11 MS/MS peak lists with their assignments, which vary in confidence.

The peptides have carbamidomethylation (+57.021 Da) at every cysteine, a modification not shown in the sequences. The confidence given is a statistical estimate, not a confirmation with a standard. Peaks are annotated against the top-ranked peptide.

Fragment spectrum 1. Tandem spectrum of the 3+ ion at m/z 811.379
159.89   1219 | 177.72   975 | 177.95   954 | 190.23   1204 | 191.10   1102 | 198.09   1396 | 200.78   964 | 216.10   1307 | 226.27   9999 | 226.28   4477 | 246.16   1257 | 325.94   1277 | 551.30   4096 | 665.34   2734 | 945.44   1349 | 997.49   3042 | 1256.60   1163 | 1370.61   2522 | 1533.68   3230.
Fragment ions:
m/z 198.09: b3-H2O
m/z 216.10: b3
m/z 246.16: y2
m/z 551.30: y5
m/z 665.34: y6
m/z 945.44: y17^2
m/z 997.49: y9
m/z 1370.61: y12
Rank 1: ASGAAGQAATLYDEEGQFNPHAAR - 0.90
Bonds covered: 7 of 23
Organism: Chlamydomonas reinhardtii

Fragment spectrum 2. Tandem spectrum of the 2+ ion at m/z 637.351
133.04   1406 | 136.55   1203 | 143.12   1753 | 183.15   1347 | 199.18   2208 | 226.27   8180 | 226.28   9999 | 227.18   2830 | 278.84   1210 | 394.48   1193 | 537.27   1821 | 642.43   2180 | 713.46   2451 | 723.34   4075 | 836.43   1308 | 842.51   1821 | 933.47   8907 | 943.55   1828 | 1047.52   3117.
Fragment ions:
m/z 199.18: a2
m/z 227.18: b2
m/z 537.27: y5
m/z 723.34: y7
m/z 933.47: y9
m/z 1047.52: y10
Rank 1: ILNPIGEGAFSR - 0.90
Bonds covered: 4 of 11
Organism: Chlamydomonas reinhardtii

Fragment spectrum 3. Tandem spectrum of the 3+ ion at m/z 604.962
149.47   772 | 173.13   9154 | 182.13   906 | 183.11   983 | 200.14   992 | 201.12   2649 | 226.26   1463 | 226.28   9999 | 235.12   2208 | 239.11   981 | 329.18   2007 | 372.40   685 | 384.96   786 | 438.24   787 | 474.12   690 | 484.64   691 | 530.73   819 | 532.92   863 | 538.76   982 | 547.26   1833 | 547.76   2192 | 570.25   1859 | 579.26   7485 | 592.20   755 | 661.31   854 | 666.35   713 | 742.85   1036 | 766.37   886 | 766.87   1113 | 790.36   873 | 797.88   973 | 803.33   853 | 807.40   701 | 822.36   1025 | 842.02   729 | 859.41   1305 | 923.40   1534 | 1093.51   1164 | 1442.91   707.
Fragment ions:
m/z 173.13: a2
m/z 183.11: b2-H2O
m/z 201.12: b2
m/z 235.12: internal PH
m/z 239.11: internal HT
m/z 329.18: b3
m/z 530.73: y8^2
m/z 547.26: y9-CH4SO^2
m/z 547.76: y9-CH4SO^2 iso1
m/z 570.25: y9-H2O^2
m/z 579.26: y9^2
m/z 742.85: y12^2
m/z 797.88: y13-H2O^2
m/z 822.36: y6
m/z 859.41: y7-CH4SO
m/z 923.40: y7
Rank 1: SLQVIDPHTHEYM[+15.9949]AR - 0.90
Bonds covered: 6 of 14
Organism: Chlamydomonas reinhardtii

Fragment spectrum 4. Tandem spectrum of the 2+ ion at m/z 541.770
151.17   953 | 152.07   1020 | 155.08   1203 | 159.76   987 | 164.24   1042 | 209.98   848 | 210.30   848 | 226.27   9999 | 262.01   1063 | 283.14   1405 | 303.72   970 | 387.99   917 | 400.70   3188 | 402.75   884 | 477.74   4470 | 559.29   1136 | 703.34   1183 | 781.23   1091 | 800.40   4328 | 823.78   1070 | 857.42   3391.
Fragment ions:
m/z 155.08: internal GP
m/z 283.14: b4
m/z 400.70: y8^2
m/z 477.74: y10^2
m/z 559.29: y5
m/z 703.34: y7
m/z 800.40: y8
m/z 857.42: y9
Rank 1: AGPGPGSAQGQR - 0.90
Bonds covered: 5 of 11
Organism: Chlamydomonas reinhardtii

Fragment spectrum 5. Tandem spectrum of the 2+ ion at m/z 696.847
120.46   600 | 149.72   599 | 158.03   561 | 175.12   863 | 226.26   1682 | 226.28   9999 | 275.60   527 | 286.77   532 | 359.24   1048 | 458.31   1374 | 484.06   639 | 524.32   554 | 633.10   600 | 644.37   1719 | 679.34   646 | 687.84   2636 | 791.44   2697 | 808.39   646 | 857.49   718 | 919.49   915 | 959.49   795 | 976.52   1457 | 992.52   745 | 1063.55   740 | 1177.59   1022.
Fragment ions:
m/z 175.12: y1
m/z 359.24: y3
m/z 458.31: y4
m/z 644.37: y6
m/z 687.84: parent-H2O^2
m/z 791.44: y7
m/z 919.49: y8
m/z 959.49: y9-NH3
m/z 976.52: y9
m/z 1063.55: y10
m/z 1177.59: y12
Rank 1: QSGGSGQFADVAIR - 0.99
Bonds covered: 9 of 13
Organism: Chlamydomonas reinhardtii

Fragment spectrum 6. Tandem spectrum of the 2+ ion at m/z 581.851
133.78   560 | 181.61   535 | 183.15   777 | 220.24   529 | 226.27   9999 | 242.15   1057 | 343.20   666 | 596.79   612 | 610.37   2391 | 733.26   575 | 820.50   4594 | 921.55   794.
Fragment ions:
m/z 242.15: b3
m/z 343.20: b4
m/z 610.37: y6
m/z 820.50: b9
m/z 921.55: y9
Rank 1: AAVTPLPGLPAR - 0.90
Bonds covered: 4 of 11
Organism: Chlamydomonas reinhardtii

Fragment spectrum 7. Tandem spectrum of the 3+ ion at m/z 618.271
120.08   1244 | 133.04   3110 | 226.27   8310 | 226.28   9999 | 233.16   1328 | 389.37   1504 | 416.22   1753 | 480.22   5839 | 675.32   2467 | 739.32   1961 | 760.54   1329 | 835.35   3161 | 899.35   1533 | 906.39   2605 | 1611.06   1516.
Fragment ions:
m/z 120.08: immonium F
m/z 133.04: immonium C(cam)
m/z 233.16: a2
m/z 416.22: y4-CH4SO
m/z 480.22: y4
m/z 675.32: y6-CH4SO
m/z 739.32: y6
m/z 835.35: y7-CH4SO
m/z 899.35: y7
m/z 906.39: y8-CH4SO
Rank 1: LFGSDYSIACCVSAM[+15.9949]R - 0.60

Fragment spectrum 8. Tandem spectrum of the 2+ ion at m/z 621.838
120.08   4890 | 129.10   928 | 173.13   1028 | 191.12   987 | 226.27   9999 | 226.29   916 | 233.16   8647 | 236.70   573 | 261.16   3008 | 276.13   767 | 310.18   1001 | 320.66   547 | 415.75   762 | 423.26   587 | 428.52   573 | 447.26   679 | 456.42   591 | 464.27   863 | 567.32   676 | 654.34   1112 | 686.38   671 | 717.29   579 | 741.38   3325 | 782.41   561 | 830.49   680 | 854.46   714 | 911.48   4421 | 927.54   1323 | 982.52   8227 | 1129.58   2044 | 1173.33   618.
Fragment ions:
m/z 120.08: immonium F
m/z 129.10: y1-H2O
m/z 233.16: a2
m/z 261.16: b2
m/z 276.13: internal FAG
m/z 310.18: y2
m/z 423.26: y3
m/z 567.32: y5
m/z 654.34: y6
m/z 741.38: y7
m/z 854.46: y8
m/z 911.48: y9
m/z 982.52: y10
m/z 1129.58: y11
Rank 1: IFAGLSSSGLYK - 0.99
Bonds covered: 9 of 11
Organism: Chlamydomonas reinhardtii

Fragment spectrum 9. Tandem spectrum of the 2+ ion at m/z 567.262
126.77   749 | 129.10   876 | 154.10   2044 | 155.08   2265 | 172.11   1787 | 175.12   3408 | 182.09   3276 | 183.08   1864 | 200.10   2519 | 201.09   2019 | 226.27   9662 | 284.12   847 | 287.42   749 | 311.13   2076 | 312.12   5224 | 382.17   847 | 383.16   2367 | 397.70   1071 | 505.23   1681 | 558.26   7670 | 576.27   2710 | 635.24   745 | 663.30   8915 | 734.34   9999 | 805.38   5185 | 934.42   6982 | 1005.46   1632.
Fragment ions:
m/z 172.11: a2
m/z 175.12: y1
m/z 182.09: b2-H2O
m/z 183.08: b2-NH3
m/z 200.10: b2
m/z 201.09: internal AE
m/z 311.13: b3-H2O
m/z 312.12: b3-NH3
m/z 382.17: b4-H2O
m/z 383.16: b4-NH3
m/z 505.23: y4
m/z 558.26: b6
m/z 576.27: y5
m/z 663.30: y6
m/z 734.34: y7
m/z 805.38: y8
m/z 934.42: y9
m/z 1005.46: y10
Rank 1: QAEAASATNDR - 0.99
Bonds covered: 8 of 10
Organism: Chlamydomonas reinhardtii

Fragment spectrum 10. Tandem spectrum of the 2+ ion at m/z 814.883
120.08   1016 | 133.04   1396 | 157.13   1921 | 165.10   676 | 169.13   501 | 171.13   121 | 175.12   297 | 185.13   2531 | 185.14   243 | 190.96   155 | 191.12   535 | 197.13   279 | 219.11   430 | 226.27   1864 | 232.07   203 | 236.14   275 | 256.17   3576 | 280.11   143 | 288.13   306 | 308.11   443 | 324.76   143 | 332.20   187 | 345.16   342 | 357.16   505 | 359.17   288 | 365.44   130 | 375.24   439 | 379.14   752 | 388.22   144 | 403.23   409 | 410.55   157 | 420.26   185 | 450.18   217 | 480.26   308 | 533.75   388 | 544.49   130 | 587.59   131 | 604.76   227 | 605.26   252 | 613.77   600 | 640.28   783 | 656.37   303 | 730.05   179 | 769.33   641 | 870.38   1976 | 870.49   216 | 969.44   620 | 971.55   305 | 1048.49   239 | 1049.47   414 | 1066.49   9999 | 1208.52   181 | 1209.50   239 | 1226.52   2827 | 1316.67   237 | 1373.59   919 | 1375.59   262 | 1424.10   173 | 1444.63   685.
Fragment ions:
m/z 120.08: immonium F
m/z 133.04: immonium C(cam)
m/z 157.13: a2
m/z 169.13: internal PV-CO
m/z 175.12: y1
m/z 185.13: b2
m/z 191.12: internal AF-CO
m/z 197.13: internal PV
m/z 219.11: internal AF
m/z 256.17: b3
m/z 280.11: internal FC-CO
m/z 308.11: internal FC
m/z 332.20: internal IAF
m/z 357.16: internal CPV
m/z 375.24: a4
m/z 379.14: internal AFC
m/z 403.23: b4
m/z 480.26: y4
m/z 533.75: y9^2
m/z 604.76: y10-H2O^2
m/z 605.26: y10-H2O^2 iso1
m/z 613.77: y10^2
m/z 640.28: y5
m/z 769.33: y6
m/z 870.38: y7
m/z 969.44: y8
m/z 1048.49: y9-H2O
m/z 1049.47: y9-NH3
m/z 1066.49: y9
m/z 1208.52: y10-H2O
m/z 1209.50: y10-NH3
m/z 1226.52: y10
m/z 1373.59: y11
m/z 1444.63: y12
Rank 1: AIAFCPVTECSFAR - 0.99
Bonds covered: 10 of 13
Organism: Chlamydomonas reinhardtii

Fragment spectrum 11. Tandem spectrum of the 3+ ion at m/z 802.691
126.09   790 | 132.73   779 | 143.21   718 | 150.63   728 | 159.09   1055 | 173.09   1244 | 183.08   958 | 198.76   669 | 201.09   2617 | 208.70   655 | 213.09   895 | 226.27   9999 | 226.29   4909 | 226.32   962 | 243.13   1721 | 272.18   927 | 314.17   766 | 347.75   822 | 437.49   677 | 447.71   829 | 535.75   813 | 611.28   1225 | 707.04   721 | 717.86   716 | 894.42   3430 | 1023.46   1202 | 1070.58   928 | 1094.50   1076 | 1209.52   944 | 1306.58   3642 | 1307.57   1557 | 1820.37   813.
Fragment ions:
m/z 159.09: immonium W
m/z 173.09: a2
m/z 183.08: b2-H2O
m/z 201.09: b2
m/z 314.17: b3
m/z 447.71: y7^2
m/z 611.28: b5-H2O
m/z 894.42: y7
m/z 1023.46: y8
m/z 1094.50: y9
m/z 1209.52: y10
m/z 1306.58: y11
Rank 1: EALEWLDENPDAEPDEYKDK - 0.90
Bonds covered: 7 of 19
Organism: Chlamydomonas reinhardtii

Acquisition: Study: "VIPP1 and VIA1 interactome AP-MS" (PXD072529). Species listed for the study: Synechocystis sp. PCC 6803 and Chlamydomonas reinhardtii. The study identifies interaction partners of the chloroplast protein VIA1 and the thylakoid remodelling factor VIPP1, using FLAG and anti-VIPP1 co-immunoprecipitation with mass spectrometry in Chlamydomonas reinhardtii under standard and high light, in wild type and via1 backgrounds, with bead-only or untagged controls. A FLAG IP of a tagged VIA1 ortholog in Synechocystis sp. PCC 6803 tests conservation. The sample: extract: co-immunoprecipitation eluate, in-gel trypsin digest. Peptides were generated by digestion with trypsin. Fragmentation was done with HCD.